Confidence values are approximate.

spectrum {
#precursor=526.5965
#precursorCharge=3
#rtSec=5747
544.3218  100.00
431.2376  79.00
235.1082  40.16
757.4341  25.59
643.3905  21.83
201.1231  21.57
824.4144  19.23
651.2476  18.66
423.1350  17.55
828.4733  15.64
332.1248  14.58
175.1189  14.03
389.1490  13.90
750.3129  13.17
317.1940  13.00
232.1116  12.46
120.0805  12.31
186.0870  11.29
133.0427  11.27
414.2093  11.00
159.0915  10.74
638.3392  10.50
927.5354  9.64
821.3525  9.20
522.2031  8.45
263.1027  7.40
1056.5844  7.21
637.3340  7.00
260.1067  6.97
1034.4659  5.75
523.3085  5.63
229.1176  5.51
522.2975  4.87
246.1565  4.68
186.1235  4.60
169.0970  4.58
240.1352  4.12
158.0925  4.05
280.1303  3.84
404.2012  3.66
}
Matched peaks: {"544.32": "y5", "431.24": "y4", "235.11": "a2", "757.43": "y7", "643.39": "y6", "201.12": "int(VE-CO)", "651.25": "b5", "423.14": "b3", "828.47": "y8", "175.12": "y1", "389.15": "int(C(cam)VE)", "750.31": "b6", "317.19": "y3", "232.11": "int(C(cam)V-CO)", "120.08": "immonium F", "186.09": "int(AN)", "133.04": "immonium C(cam)", "414.21": "y4-NH3", "927.54": "y9", "821.35": "b7", "522.20": "b4", "263.10": "b2", "1056.58": "y10", "260.11": "int(C(cam)V)", "1034.47": "b9", "229.12": "int(VE)", "246.16": "y2", "158.09": "y1-NH3"}
Peptide call: DFC(cam)VEVANVLNAAR
Certainty: confident
Modifications: carbamidomethylation on C3 | Chemical formula: C67H108N20O22S | Calculated mass: 1576.7668 Da | Matched intensity: 85% | Bonds covered: 12 of 13 | From protein: Uncharacterized protein (TGME49_308860, A0A125YYN9) | Residues: 372-385 | Order taken from the database: D1-F2

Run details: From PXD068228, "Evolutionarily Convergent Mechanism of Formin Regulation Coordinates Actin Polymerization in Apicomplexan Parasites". The sample was taken from Toxoplasma gondii ME49. Bead-bound proteins boiled in reducing buffer, partly separated on 12% Bis-Tris gel, Coomassie-stained, excised, reduced, alkylated, trypsin-digested in gel; 2 h C18 nanoLC on Orbitrap Eclipse, data-dependent HCD MS2. Conditions of this sample: strain: ME49; extract: in-gel tryptic digest. Enzyme used for proteolysis: trypsin. The data come from Orbitrap Eclipse.